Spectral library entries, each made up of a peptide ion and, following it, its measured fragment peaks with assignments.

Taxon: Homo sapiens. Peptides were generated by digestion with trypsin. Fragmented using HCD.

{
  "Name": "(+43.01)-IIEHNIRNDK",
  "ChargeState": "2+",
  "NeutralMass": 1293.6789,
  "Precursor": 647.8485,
  "peaks": {"110.0716": [70, "imm(H)"], "115.0869": 7, "120.0810": 28, "129.1024": [100, "a(1)"], "130.0864": [30, "y(1)-NH3"], "147.1128": [46, "y(1)"], "157.0973": [33, "b(1)"], "199.1811": 12, "219.1130": 6, "227.1752": 6, "231.1243": 26, "262.1413": [22, "y(2)"], "266.1610": 6, "267.1093": [12, "int. EH"], "270.1803": [24, "b(2)"], "448.7391": [20, "y(7)^2"], "468.7604": 12, "504.2531": [13, "y(8)-H2O^2"], "513.2615": [19, "y(8)^2"], "532.2849": [6, "y(4)"], "536.2791": [6, "b(4)"], "553.2042": 12, "562.3103": 6, "569.8018": [37, "y(9)^2"], "574.7953": [11, "b(9)^2"], "575.2919": [14, "b(9)^2 13C"], "583.8005": 12, "604.3066": 26, "604.6478": 45, "604.9879": 17, "605.3176": 11, "620.3056": 11, "622.7399": 11, "625.0253": 7, "625.1738": 6, "626.3453": 52, "628.8829": 11, "629.0302": 22, "630.3174": 6, "631.1713": 6, "631.3197": 6, "631.4554": 7, "639.3331": [42, "prec-NH3^2"], "670.3265": 12, "689.0046": 6, "710.5224": 7, "710.8578": 11, "716.8862": 6, "720.3839": 7, "729.3616": 7, "759.4112": [37, "y(6)"], "760.3960": 13, "763.3962": 7, "773.4119": 12, "783.4003": 6, "812.7930": 6, "837.4322": 20, "837.9385": 39, "879.4203": 15, "896.4711": [49, "y(7)"], "898.4557": 7, "905.9690": 12, "906.4886": 13, "1025.5074": [31, "y(8)"]}
}
Assignment confidence: 0.99

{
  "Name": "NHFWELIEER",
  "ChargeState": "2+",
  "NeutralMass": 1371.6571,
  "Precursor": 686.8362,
  "peaks": {"101.0715": 3, "102.0557": [5, "imm(E)"], "110.0720": [22, "imm(H)"], "120.0814": [15, "imm(F)"], "129.1028": 10, "130.0869": 4, "136.0762": 16, "143.0820": 6, "147.1133": 7, "158.0930": [6, "y(1)-NH3"], "159.0919": [4, "imm(W)"], "166.0614": 3, "175.1196": [18, "y(1)"], "179.0934": 4, "185.1653": 3, "201.1243": 3, "207.0885": 7, "215.1398": [3, "int. EL-CO"], "217.0724": 3, "217.0828": 5, "219.0803": 4, "224.1149": [11, "a(2)"], "229.1188": 3, "235.0833": [62, "b(2)-NH3"], "243.1348": [3, "int. EL"], "244.0937": 3, "245.0777": 6, "252.1099": [100, "b(2)"], "257.1403": [5, "int. HF-CO"], "258.1084": 3, "260.1979": 3, "285.1353": [6, "int. HF"], "304.1624": [23, "y(2)"], "354.1573": 3, "364.1416": 4, "374.1204": 3, "381.1678": [7, "b(3)-H2O"], "382.1512": [11, "b(3)-NH3"], "399.1787": [34, "b(3)"], "433.2057": [6, "y(3)"], "546.2902": [9, "y(4)"], "585.2570": [3, "b(4)"], "627.3688": 3, "629.8159": [11, "y(9)^2"], "634.8094": 6, "647.8156": 3, "659.3748": [19, "y(5)"], "660.8060": 14, "669.3199": 6, "669.8130": 13, "678.3251": [11, "prec-NH3^2"], "684.4673": 4, "713.4610": 5, "714.3002": [4, "b(5)"], "771.4981": 9, "788.4168": [23, "y(6)"], "827.3792": [3, "b(6)"], "868.4540": 3, "870.5629": 5, "905.3606": 3, "939.5569": 7, "974.4966": [81, "y(7)"], "1121.5654": [82, "y(8)"], "1131.5553": 3}
}
Assignment confidence: 0.99

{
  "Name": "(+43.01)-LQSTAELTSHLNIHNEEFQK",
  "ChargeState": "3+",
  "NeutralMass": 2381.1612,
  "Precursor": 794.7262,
  "peaks": {"242.1506": 39, "258.1449": [8, "y(2)-NH3"], "275.1725": [8, "y(2)"], "285.1565": [43, "b(2)"], "354.1775": [15, "b(3)-H2O"], "422.2419": [20, "y(3)"], "437.2149": 19, "455.2258": [20, "b(4)-H2O"], "680.3296": [9, "y(5)"], "704.8529": [15, "y(11)^2"], "705.3577": [16, "y(11)^2 13C"], "718.3953": 8, "731.0282": 13, "736.6922": 8, "737.0275": 27, "745.8619": 15, "748.3685": [16, "y(12)^2"], "757.3729": 9, "769.0521": 9, "774.3906": 8, "775.3816": 8, "782.3853": 8, "784.6336": 9, "789.8718": 16, "790.1192": 21, "790.8879": 17, "798.9017": [24, "y(13)^2"], "799.3944": 30, "847.4205": 8, "855.4346": [38, "y(14)^2"], "910.9537": [14, "y(15)-H2O^2"], "911.4554": [18, "y(15)-NH3^2"], "919.9625": [29, "y(15)^2"], "920.4559": [38, "y(15)^2 13C"], "931.4297": [55, "y(7)"], "933.9505": 8, "946.9695": [8, "y(16)-NH3^2"], "955.4701": [49, "y(16)^2"], "955.9715": [70, "y(16)^2 13C"], "976.4474": 9, "979.5078": 26, "993.4853": 8, "994.4814": 9, "997.4838": [10, "y(17)-NH3^2"], "998.4642": 8, "1005.9934": [44, "y(17)^2"], "1006.4986": [63, "y(17)^2 13C"], "1031.9984": 19, "1040.5094": [27, "y(18)-H2O^2"], "1041.0070": [46, "y(18)-NH3^2"], "1044.5093": [19, "y(8)"], "1049.5177": [100, "y(18)^2"], "1054.5087": [8, "b(18)^2"], "1105.0336": [27, "y(19)-NH3^2"], "1114.0399": 10, "1114.5399": 17, "1158.5547": [31, "y(9)"], "1271.6248": [19, "y(10)"], "1272.6608": 17, "1408.6989": [15, "y(11)"], "1495.7263": [16, "y(12)"], "1496.7489": 9, "1596.7634": [9, "y(13)"], "1676.7987": 8}
}
Assignment confidence: 0.99

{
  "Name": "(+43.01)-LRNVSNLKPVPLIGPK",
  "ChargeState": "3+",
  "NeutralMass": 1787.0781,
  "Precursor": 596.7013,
  "peaks": {"129.1023": [49, "a(1)"], "130.0867": [2, "y(1)-NH3"], "136.0757": 11, "147.1131": [3, "y(1)"], "169.1334": [7, "int. PV-CO"], "179.0814": 9, "183.1495": [3, "int. PL-CO"], "187.1441": 3, "197.1290": [3, "int. PV"], "199.1806": 2, "207.0767": 2, "211.1435": [4, "int. PL"], "213.0874": 3, "242.1863": [3, "int. LK"], "244.1657": [3, "y(2)"], "278.1130": 3, "301.1871": [10, "y(3)"], "313.1985": [2, "b(2)"], "314.1355": 3, "324.2292": [3, "int. PLI"], "407.2654": [3, "int. PVPL"], "410.7684": [3, "y(8)^2"], "414.2708": [7, "y(4)"], "415.1833": 3, "427.2332": 3, "498.3140": [2, "a(4)"], "520.3521": [3, "int. PVPLI"], "526.3112": [8, "b(4)"], "533.3138": [2, "b(9)^2"], "549.3773": 2, "557.2936": 3, "577.3732": [3, "int. PVPLIG"], "582.3638": 3, "591.0273": [2, "prec-NH3^3"], "604.3223": 2, "613.3381": [7, "b(5)"], "622.3295": 2, "624.4114": [39, "y(6)"], "636.4218": 3, "654.3497": 2, "686.3975": 2, "699.3895": [3, "a(6)"], "710.3613": [3, "b(6)-NH3"], "715.8687": 2, "716.3634": 2, "719.3679": 4, "723.4761": [4, "y(7)"], "727.3842": [38, "b(6)"], "731.3843": 2, "735.8575": 7, "769.3762": 4, "795.4469": 3, "797.4760": 4, "812.4740": [35, "a(7)"], "820.5295": [100, "y(8)"], "823.4479": [4, "b(7)-NH3"], "840.4687": [50, "b(7)"], "857.4955": 4, "897.4326": 3, "948.6321": [5, "y(9)"], "968.5659": [12, "b(8)"], "1044.5029": 7, "1157.5785": 3, "1258.6470": 2}
}
Assignment confidence: 0.99

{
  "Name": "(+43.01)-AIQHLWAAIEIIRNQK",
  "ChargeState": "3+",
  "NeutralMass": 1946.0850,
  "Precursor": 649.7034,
  "peaks": {"147.1129": [5, "y(1)"], "155.5804": 5, "157.1339": [13, "int. AI-CO"], "159.0933": [6, "imm(W)"], "180.4497": 5, "185.1288": [5, "int. AI"], "228.1340": [16, "b(2)"], "249.0974": 9, "251.1501": [15, "int. HL"], "400.2438": 7, "468.9303": 7, "493.2548": [27, "b(4)"], "504.9080": 11, "531.3069": [9, "y(13)^3"], "545.3159": [12, "y(4)"], "568.3231": 27, "568.6483": 12, "578.8494": 10, "587.3536": 14, "606.3373": [37, "b(5)"], "611.6910": [32, "y(15)^3"], "635.3658": 58, "644.0305": [17, "prec-NH3^3"], "658.4005": [55, "y(5)"], "671.3883": [70, "y(11)^2"], "671.8812": 17, "697.3939": 9, "697.9000": 17, "727.9281": [34, "y(12)^2"], "754.4486": [10, "y(6)-NH3"], "771.4872": [68, "y(6)"], "772.4810": 17, "792.4219": [32, "b(6)"], "796.4581": [68, "y(13)^2"], "851.4788": [9, "y(14)-H2O^2"], "860.9895": 15, "863.4565": [60, "b(7)"], "866.5011": 10, "883.5156": [11, "y(7)-NH3"], "900.5261": [100, "y(7)"], "934.4856": [92, "b(8)"], "935.5029": 35, "1013.6119": [30, "y(8)"], "1015.6015": 10, "1084.6505": [27, "y(9)"], "1155.6830": [25, "y(10)"], "1341.7799": [14, "y(11)"], "1454.8373": [9, "y(12)"], "1456.8376": 10, "1801.2806": 12}
}
Assignment confidence: 0.99